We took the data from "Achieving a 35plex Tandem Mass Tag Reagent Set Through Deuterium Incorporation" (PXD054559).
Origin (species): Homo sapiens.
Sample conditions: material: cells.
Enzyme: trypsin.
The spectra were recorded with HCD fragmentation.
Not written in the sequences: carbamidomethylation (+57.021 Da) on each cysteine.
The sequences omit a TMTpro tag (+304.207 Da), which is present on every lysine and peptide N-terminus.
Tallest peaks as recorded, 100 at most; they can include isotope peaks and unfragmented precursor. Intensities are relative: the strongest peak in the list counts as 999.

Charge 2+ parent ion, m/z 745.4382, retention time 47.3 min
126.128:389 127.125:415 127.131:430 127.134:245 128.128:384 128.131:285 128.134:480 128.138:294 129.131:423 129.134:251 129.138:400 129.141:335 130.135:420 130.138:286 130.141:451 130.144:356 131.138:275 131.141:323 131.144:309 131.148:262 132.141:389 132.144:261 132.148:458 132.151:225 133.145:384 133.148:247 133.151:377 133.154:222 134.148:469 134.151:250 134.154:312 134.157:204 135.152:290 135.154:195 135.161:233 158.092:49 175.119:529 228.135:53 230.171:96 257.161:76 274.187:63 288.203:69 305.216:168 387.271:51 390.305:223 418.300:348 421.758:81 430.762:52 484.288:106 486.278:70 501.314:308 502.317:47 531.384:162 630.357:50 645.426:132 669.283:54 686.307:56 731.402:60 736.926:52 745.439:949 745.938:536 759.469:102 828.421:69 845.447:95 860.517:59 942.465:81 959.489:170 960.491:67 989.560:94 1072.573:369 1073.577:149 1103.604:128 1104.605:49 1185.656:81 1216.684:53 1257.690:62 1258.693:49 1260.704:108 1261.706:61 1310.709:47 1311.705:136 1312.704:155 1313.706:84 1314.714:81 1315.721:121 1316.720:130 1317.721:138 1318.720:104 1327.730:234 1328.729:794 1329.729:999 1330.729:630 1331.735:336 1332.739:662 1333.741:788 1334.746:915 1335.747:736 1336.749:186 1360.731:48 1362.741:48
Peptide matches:
#1 IINNTENLVR [firm]
Chemical formula: C58[13C]7H113N17[15N]2O20; Backbone bonds with an ion: 9 of 9; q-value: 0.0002; Species: Homo sapiens; Order not shown by the fragments: none
Fragment ions:
reporter 126.128
reporter 127.125
reporter 127.131
reporter 127.134
reporter 128.128
reporter 128.131
reporter 128.134
reporter 128.138
reporter 129.131
reporter 129.134
reporter 129.138
reporter 129.141
reporter 130.135
reporter 130.138
reporter 130.141
reporter 130.144
reporter 131.138
reporter 131.141
reporter 131.144
reporter 131.148
reporter 132.141
reporter 132.144
reporter 132.148
reporter 132.151
reporter 133.145
reporter 133.148
reporter 133.151
reporter 133.154
reporter 134.148
reporter 134.151
reporter 134.154
reporter 134.157
reporter 135.152
reporter 135.154
reporter 135.161
y1-NH3 158.092
y1 175.119
y2-NH3 257.161
y2 274.187
whole tag 305.216
y3 387.271
a1 390.305
b1 418.300
y4-NH3 484.288
y4 501.314
y4+i 502.317
b2 531.384
y5 630.357
b3 645.426
y6 731.402
prec-NH3^2 736.926
prec^2 745.439
prec^2+i 745.938
b4 759.469
y7-NH3 828.421
y7 845.447
b5 860.517
y8-NH3 942.465
y8 959.489
y8+i 960.491
b6 989.560
y9 1072.573
y9+i 1073.577
b7 1103.604
b7+i 1104.605
b8 1216.684